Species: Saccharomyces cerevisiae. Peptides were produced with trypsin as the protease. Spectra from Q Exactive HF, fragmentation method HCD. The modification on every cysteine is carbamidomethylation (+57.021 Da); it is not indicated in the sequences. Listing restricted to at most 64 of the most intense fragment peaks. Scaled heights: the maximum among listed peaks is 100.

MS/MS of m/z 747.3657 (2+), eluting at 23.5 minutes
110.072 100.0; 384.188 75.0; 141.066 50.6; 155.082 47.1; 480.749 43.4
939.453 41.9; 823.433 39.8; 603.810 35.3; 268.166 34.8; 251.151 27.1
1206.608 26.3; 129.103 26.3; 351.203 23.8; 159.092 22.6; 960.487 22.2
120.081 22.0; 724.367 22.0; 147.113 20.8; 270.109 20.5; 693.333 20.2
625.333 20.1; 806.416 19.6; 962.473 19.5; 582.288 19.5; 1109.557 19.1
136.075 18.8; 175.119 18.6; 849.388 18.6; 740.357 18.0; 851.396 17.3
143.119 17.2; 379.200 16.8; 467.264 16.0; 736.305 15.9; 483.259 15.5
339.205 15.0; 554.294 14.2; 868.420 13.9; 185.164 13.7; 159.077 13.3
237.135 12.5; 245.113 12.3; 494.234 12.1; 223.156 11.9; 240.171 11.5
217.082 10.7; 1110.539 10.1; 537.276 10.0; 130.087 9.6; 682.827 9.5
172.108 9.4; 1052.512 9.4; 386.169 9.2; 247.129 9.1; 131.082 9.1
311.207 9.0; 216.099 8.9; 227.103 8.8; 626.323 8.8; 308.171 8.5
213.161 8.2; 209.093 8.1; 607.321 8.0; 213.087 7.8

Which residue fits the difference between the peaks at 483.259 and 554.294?
Gap: 71.035 | Match: alanine (A) | Residue mass: 71.037

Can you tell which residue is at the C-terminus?
D, that is, aspartate.

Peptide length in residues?
15 amino acid residues.

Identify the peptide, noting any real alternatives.
GTEPGLAQDAAVHID
Est. probability: 99%
Not ruled out: none in contention

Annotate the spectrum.
| m/z | ion |
|---|---|
| 110.072 | H immonium |
| 131.082 | a2 |
| 141.066 | b2-H2O |
| 155.082 | int PG |
| 159.077 | b2 |
| 209.093 | int EP-H2O |
| 223.156 | int HI-CO |
| 227.103 | int EP |
| 237.135 | int VH |
| 247.129 | y2 |
| 251.151 | int HI |
| 268.166 | int PGL |
| 270.109 | b3-H2O |
| 308.171 | int AVH |
| 339.205 | int PGLA |
| 384.188 | y3 |
| 386.169 | int AQDA |
| 467.264 | int PGLAQ |
| 483.259 | y4 |
| 537.276 | b6-H2O |
| 554.294 | y5 |
| 582.288 | int PGLAQD |
| 603.810 | y12++ |
| 607.321 | y6-H2O |
| 625.333 | y6 |
| 626.323 | b7 |
| 740.357 | y7 |
| 851.396 | b9-H2O |
| 868.420 | y8 |
| 939.453 | y9 |
| 1109.557 | y11 |
| 1110.539 | b12 |
| 1206.608 | y12 |

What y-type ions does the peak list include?
y2, y3, y4, y5, y6, y7, y8, y9, y11 and y12.

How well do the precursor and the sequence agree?
Compared with the calculated m/z (747.3652), the error amounts to +0.7 ppm.

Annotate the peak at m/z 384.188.
m/z 384.188 is labelled y3, which refers to the last 3 residues (HID), charge 1+.